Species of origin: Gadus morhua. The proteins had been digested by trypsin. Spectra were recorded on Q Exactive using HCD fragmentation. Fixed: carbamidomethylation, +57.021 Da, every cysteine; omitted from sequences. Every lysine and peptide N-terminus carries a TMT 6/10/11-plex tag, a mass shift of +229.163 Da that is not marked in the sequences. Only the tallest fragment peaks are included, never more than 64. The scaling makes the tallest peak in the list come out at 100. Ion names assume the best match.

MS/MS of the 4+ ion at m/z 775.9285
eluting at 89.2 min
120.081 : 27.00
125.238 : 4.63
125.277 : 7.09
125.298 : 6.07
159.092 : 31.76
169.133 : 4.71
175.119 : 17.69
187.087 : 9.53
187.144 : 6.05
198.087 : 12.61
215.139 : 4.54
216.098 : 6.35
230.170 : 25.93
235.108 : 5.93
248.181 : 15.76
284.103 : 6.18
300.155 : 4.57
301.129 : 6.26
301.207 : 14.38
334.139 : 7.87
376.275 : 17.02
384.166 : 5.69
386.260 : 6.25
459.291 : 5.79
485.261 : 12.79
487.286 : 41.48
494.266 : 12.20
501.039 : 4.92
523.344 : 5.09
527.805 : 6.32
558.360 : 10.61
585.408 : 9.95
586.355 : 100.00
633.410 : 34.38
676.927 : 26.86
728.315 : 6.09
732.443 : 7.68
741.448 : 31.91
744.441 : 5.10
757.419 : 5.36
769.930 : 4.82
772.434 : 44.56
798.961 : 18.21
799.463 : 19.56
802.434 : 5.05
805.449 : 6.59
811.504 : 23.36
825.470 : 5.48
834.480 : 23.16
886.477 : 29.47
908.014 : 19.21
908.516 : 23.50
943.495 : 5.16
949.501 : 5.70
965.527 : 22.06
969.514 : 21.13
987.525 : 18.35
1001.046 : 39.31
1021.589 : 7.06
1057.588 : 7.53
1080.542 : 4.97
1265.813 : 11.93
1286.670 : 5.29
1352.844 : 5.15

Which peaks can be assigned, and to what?
b3 586.36; b4 772.43; b2 487.29; y16^2+ 1001.05; y9^2+ 633.41; y11^2+ 741.45; imm(W) 159.09; b5 886.48; imm(F) 120.08; y10^2+ 676.93; whole tag 230.17; y14^2+ M+1 908.52; y7 811.50; y13^2+ 834.48; y15^2+ 965.53; b6-18 969.51; y12^2+ M+1 799.46; y14^2+ 908.01; b6 987.53; y12^2+ 798.96; y1 175.12; b1 301.21; int. NT-18 198.09; y9 1265.81; a3 558.36; y5 585.41; int. ADF 334.14; y11-18^2+ 732.44; y17^2+ 1057.59; int. NT 216.10; int. WN 301.13; int. TL-28 187.14; a2 459.29; y13-18^2+ 825.47; b9 1286.67; y10 1352.84; a4 744.44; int. LAD 300.16; int. TL 215.14

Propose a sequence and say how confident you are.
AWVWNTLADFADESPKPELLAIR (secure, 99%)

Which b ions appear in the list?
b1, b2, b3, b4, b5, b6 and b9.

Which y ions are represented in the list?
y1, y5, y7, y9, y10, y11, y12, y13, y14, y15, y16 and y17.

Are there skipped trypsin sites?
No site was missed.

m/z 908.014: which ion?
m/z 908.014 corresponds to y14^2+, i.e. the last 14 residues (FADESPKPELLAIR), charge 2+.